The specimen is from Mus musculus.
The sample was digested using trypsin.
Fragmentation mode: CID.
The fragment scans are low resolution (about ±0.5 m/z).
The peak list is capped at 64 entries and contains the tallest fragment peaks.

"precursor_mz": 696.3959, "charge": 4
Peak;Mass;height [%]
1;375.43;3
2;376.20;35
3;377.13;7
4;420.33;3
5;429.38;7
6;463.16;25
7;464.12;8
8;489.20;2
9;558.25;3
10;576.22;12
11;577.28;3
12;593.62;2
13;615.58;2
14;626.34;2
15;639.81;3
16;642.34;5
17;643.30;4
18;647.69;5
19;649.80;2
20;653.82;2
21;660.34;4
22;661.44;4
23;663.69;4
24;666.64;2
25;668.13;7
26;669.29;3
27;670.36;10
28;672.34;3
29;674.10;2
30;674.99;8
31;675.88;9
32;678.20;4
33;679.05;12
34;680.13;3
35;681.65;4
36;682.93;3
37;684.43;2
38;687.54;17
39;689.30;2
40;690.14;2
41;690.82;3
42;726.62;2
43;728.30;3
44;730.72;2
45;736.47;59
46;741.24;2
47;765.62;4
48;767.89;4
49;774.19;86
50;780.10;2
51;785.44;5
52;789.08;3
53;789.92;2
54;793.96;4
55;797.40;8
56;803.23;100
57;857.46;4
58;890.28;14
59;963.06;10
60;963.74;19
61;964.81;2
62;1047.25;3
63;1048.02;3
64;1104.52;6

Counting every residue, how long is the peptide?
The peptide is 19 residues long.

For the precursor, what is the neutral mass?
The expression (m/z − 1.00728) × 4 evaluates to 2781.554 Da.

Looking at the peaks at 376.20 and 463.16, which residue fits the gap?
A gap of 86.96 fits serine (S), residue mass 87.03.

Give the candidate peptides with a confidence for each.
(tmt)-NK(tmt)IESFAASQEDFPALLSK(tmt)
Assignment confidence: near certain, 99%

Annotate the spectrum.
376.20 is y1, 463.16 is y2, 576.22 is y3, 857.46 is y6, 803.23 is y13^2, 890.28 is b12^2, 963.74 is b13^2, 558.25 is y3-18, 797.40 is b3-17, 377.13 is y1 iso1, 464.12 is y2 iso1, 577.28 is y3 iso1

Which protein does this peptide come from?
FHF complex subunit HOOK-interacting protein 1B (Fhip1b, Q3U2I3), residues 809 to 827.

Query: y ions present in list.
y1, y2, y3, y6 and y13.